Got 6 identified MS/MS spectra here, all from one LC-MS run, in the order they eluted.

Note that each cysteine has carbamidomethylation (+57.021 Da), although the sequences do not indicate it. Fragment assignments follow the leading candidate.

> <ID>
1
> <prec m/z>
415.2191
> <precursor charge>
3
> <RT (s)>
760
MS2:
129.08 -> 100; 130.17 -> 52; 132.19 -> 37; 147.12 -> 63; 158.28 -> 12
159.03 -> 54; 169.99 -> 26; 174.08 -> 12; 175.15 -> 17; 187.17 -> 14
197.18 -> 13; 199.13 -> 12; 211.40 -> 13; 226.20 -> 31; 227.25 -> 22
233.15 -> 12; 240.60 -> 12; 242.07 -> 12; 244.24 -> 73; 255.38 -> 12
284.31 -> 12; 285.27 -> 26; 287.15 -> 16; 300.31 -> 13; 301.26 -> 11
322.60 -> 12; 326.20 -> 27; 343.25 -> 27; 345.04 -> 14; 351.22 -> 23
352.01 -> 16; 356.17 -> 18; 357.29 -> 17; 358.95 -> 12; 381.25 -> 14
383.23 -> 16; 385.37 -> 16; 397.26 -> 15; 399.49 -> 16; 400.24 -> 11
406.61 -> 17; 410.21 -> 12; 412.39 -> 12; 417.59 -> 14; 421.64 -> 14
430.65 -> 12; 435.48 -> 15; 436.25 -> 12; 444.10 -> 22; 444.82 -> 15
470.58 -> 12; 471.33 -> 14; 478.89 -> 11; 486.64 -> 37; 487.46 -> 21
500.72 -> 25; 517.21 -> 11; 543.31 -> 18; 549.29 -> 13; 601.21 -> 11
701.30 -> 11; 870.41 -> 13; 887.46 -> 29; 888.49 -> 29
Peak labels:
y1	147.12
y2	244.24
y3	357.29
y5	543.31
b2	343.25
b3	471.33
b5	701.30
b5 2+	351.22
b7	887.46
b8 2+	500.72
b9 2+	549.29
y1-H2O	129.08
y2-H2O	226.20
b2-NH3	326.20
immonium W	159.03
Likeliest peptide: WRKDDGELPK, 99%
Chemical formula: C55H86N16O17 | Taxon: Homo sapiens

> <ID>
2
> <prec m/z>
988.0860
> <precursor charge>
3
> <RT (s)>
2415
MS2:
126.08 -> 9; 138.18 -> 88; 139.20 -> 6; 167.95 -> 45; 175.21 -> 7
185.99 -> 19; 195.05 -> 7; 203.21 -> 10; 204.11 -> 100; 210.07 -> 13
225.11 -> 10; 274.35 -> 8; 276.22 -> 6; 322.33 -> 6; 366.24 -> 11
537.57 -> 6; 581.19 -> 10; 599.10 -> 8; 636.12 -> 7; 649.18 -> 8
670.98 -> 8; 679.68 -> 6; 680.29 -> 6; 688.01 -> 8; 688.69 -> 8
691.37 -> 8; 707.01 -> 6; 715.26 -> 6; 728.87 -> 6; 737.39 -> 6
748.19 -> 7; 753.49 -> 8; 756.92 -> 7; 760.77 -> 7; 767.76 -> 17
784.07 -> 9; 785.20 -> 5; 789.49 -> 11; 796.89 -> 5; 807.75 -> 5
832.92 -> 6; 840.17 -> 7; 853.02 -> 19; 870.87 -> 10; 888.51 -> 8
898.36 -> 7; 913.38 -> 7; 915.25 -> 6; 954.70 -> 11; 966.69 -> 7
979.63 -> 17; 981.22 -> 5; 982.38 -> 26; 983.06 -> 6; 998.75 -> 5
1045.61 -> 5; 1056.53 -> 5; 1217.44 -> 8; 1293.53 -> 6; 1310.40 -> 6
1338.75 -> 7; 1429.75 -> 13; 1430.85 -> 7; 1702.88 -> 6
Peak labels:
y1	175.21
y2	276.22
y13	1429.75
y14 2+	784.07
b2	225.11
b6	715.26
b13 2+	767.76
b15 2+	853.02
b23 2+	1293.53
y6-H2O	691.37
prec-H2O 3+	982.38
y13 isotope	1430.85
Likeliest peptide: HSCQSDGNSIYFHGNEGSEFNFATTR, 90%
Chemical formula: C125H176N38O45S | Taxon: Homo sapiens

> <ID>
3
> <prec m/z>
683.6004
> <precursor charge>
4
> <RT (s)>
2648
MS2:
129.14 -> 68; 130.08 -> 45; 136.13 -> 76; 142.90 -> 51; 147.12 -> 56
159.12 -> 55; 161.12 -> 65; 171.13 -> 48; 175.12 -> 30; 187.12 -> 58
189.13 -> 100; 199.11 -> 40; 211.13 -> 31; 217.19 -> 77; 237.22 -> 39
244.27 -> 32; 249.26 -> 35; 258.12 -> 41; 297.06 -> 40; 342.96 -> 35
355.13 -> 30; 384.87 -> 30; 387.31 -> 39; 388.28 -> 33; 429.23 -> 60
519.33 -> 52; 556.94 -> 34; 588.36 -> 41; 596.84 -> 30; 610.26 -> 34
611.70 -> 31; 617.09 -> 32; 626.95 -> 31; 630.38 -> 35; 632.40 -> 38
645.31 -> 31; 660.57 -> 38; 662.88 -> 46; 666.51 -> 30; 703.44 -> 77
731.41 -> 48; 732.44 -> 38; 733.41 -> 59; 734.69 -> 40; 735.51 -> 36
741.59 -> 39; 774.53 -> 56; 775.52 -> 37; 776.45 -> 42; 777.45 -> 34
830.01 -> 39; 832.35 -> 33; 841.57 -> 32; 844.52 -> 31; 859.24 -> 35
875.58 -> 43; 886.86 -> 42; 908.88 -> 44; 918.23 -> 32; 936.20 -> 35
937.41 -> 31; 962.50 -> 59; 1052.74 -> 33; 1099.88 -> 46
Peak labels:
y1	147.12
y5	630.38
y6	731.41
y7	844.52
y16 2+	908.88
y20 2+	1099.88
b2	189.13
y1-H2O	129.14
a2	161.12
immonium Y	136.13
Likeliest peptide: TSESEGVILHGEGQQGDYITLELKK, 90%
Chemical formula: C118H191N31O43 | Taxon: Homo sapiens

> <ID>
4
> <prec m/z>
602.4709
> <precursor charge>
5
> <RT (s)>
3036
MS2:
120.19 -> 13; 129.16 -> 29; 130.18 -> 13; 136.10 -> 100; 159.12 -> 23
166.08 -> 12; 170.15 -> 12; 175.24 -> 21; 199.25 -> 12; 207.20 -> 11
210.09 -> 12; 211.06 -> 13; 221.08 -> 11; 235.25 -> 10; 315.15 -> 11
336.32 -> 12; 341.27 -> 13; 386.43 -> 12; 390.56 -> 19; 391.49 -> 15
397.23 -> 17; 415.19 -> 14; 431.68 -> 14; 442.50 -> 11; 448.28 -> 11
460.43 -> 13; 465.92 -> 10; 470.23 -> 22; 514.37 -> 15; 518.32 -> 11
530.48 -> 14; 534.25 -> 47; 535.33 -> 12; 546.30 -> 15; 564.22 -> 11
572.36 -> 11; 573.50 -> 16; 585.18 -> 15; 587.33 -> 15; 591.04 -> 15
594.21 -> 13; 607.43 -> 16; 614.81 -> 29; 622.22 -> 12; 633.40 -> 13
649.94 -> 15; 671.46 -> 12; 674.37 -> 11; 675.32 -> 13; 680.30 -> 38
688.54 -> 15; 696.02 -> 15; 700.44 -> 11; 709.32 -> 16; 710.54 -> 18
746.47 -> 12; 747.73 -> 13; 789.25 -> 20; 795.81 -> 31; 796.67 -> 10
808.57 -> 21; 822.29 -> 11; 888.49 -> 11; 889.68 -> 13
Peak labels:
y1	175.24
y4	534.25
y5	671.46
y11 2+	696.02
y16 3+	680.30
b3	415.19
b4	546.30
b5	709.32
b3-H2O	397.23
a4	518.32
immonium F	120.19
immonium Y	136.10
immonium W	159.12
y4 isotope	535.33
Likeliest peptide: NYHMYVYPVHWQFSELDQHPM(+15.99)DR, 99%
Chemical formula: C137H186N36O38S2 | Taxon: Homo sapiens

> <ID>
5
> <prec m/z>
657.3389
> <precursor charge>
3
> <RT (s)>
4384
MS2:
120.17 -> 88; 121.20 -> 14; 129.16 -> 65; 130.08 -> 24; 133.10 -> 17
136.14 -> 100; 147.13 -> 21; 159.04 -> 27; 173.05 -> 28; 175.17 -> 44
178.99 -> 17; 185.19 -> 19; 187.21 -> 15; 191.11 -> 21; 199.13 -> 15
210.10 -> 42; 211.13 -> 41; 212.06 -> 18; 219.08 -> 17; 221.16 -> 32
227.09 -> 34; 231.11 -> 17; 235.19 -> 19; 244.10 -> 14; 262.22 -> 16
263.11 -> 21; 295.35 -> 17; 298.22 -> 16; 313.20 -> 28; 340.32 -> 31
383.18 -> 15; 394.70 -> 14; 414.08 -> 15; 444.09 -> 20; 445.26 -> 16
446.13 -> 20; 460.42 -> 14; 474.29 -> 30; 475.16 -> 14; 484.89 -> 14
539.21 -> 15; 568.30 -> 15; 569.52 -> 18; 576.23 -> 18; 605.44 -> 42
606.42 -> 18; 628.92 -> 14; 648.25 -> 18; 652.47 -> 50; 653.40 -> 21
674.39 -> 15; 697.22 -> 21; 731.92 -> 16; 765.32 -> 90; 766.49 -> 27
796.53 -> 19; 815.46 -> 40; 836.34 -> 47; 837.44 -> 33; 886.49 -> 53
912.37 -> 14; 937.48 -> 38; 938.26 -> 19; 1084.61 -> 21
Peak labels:
y1	175.17
y3	474.29
y4	605.44
y5	765.32
y5 2+	383.18
y6	836.34
y7	937.48
y8	1084.61
b3	313.20
b5	539.21
b6	652.47
b7	815.46
b8	886.49
b8 2+	444.09
b10 2+	568.30
b12-H2O 2+	674.39
immonium F	120.17
immonium Y	136.14
immonium W	159.04
y4 isotope	606.42
b6 isotope	653.40
y5 isotope	766.49
Likeliest peptide: KALPELYAFTACMWLR, 99%
Chemical formula: C92H140N22O22S2 | Taxon: Homo sapiens

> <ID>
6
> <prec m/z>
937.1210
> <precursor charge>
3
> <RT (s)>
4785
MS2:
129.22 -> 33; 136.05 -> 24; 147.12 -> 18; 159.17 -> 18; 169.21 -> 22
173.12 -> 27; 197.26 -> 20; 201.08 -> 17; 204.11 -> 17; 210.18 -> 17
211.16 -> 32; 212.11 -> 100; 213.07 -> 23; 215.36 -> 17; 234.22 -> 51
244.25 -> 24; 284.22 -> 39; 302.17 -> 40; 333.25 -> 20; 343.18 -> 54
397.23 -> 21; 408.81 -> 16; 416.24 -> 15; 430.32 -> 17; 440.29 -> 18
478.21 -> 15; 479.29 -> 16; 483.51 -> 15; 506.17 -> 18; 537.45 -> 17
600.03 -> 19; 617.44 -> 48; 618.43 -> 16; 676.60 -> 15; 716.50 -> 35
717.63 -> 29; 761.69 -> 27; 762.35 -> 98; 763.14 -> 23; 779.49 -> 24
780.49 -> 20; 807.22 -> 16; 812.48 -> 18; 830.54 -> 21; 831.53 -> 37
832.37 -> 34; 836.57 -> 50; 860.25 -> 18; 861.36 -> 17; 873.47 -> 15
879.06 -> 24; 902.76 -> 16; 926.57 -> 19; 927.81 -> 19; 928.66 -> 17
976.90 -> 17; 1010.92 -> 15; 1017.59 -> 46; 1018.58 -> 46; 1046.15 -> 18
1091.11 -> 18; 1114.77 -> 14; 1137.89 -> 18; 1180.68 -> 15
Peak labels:
y1	147.12
y2	234.22
y3	333.25
y6	617.44
y7	716.50
y8	831.53
y9	1017.59
y10	1180.68
y13 2+	762.35
y15 2+	860.25
b3	302.17
y1-H2O	129.22
b3-H2O	284.22
b8-H2O	830.54
a2	173.12
immonium Y	136.05
immonium W	159.17
y6 isotope	618.43
Likeliest peptide: SITLSCSVAGDPVPNMYWDVGNLVSK, 99%
Chemical formula: C123H193N31O40S2 | Taxon: Homo sapiens

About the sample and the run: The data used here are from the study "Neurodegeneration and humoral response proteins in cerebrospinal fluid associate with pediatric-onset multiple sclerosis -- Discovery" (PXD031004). Origin (species): Homo sapiens. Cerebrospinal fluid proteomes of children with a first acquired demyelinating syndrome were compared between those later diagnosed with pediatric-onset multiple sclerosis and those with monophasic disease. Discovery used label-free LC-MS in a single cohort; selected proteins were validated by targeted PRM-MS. Sample conditions: material: cerebrospinal fluid; time: first demyelinating attack. Proteolysis was carried out with trypsin. Recorded on Orbitrap Fusion. The fragment scans are low resolution (about ±0.5 m/z).